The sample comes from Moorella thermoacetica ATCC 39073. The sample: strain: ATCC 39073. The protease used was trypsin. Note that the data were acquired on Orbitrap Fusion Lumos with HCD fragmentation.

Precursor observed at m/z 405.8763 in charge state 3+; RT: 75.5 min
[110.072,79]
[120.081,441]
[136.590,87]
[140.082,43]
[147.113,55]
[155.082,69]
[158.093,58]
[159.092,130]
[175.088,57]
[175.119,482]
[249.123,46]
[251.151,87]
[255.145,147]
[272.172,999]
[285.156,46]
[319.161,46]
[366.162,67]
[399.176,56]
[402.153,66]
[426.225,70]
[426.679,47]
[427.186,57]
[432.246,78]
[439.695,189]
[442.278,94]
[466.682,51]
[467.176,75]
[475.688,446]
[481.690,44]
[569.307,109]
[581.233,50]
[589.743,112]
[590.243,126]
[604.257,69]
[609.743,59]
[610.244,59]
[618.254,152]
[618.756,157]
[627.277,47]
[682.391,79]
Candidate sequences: {"EAFWLHLGDK": "99%"}
Modified residues: none; Chemical formula: C58H82N14O15; Monoisotopic mass: 1214.6084 Da; Explained intensity: 22%; Backbone bonds with an ion: 5 of 9; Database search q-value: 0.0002; Neutral mass: 1214.607 Da; Residues the ladder does not order: E1-W4, G8-D9
Fragment ions: [(120.081, "immonium F"), (159.092, "immonium W"), (569.307, "y5+"), (682.391, "y6+"), (110.072, "immonium H"), (432.246, "y4+"), (426.225, "y7-NH3++"), (147.113, "y1+"), (285.156, "y5++"), (319.161, "y3+")]